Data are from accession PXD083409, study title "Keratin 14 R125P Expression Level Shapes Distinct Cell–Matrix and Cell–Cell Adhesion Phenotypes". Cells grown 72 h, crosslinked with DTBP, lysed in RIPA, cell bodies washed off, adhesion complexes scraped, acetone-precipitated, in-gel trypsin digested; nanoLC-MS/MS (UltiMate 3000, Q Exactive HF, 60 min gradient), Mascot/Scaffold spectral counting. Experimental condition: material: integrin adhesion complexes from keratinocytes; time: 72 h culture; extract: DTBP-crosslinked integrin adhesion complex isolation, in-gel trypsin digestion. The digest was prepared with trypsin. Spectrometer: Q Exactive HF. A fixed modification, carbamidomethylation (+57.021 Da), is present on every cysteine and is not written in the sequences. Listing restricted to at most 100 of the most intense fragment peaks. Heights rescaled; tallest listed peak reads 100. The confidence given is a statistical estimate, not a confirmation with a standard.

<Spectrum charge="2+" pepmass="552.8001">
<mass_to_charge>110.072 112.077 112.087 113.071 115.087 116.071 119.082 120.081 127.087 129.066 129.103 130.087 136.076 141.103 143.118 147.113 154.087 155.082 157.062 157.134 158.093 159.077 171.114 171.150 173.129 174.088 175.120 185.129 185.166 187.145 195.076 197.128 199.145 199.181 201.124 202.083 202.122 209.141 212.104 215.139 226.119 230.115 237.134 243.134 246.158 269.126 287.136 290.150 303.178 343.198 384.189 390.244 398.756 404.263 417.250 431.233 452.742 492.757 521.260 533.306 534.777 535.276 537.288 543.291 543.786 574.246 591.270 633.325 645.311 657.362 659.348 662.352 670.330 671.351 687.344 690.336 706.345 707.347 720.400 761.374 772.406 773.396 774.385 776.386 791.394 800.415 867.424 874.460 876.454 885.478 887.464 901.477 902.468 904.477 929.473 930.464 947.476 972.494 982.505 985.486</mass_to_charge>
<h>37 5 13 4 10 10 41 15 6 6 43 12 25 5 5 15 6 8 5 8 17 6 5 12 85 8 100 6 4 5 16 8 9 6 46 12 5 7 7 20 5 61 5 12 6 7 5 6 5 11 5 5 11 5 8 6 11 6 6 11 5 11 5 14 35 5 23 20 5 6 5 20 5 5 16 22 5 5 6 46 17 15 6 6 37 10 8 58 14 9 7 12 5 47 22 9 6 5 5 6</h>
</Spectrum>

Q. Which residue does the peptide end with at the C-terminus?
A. That is lysine (K).

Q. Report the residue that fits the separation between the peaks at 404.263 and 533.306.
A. The observed gap, 129.043, agrees with the residue mass of glutamate (E), 129.043.

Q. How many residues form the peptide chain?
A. A total of 9 residues.

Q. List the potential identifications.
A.
1) SLLEEERTK	99%

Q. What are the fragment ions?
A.
ion	m/z
a2+	173.129
y7+	904.477
b2+	201.124
y1-H2O+	129.103
y6+	791.394
y5+	662.352
y1+	147.113
imm(R-NH3)	112.087
y1-NH3+	130.087
y7++	452.742
y4+	533.306
y3+	404.263

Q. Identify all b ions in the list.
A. b2.